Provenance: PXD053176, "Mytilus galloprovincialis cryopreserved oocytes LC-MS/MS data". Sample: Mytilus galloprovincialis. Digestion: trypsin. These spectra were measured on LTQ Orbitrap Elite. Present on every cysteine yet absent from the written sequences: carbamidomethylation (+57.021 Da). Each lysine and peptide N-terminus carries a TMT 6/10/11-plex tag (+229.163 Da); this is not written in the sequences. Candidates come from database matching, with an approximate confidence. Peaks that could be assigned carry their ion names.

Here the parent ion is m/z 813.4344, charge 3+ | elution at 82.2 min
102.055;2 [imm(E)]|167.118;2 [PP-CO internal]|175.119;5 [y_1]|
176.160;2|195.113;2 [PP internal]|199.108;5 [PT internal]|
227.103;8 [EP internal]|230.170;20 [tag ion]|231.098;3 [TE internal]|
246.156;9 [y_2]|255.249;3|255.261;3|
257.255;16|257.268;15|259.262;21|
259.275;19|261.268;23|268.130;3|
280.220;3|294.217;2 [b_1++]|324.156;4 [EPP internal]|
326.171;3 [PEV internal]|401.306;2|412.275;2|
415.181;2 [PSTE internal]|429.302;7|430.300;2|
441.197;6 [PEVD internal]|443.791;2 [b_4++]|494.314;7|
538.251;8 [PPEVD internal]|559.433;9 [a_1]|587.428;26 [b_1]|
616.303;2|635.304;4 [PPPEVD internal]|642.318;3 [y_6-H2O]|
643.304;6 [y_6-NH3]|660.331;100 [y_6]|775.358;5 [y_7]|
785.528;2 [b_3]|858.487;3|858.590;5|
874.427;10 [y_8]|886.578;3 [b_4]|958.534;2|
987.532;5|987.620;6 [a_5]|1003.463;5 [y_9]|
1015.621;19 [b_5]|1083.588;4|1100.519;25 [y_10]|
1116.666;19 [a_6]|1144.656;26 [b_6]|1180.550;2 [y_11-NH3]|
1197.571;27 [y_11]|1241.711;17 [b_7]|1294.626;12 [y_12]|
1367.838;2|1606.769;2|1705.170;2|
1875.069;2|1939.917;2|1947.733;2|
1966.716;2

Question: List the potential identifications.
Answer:
1. KPTTEEPPPEVDPSTEAR (99%)

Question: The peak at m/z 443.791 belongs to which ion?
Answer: m/z 443.791 is due to b_4++, that is, the first 4 residues (KPTT), charge 2+.

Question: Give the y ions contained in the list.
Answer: y1, y2, y6, y7, y8, y9, y10, y11 and y12.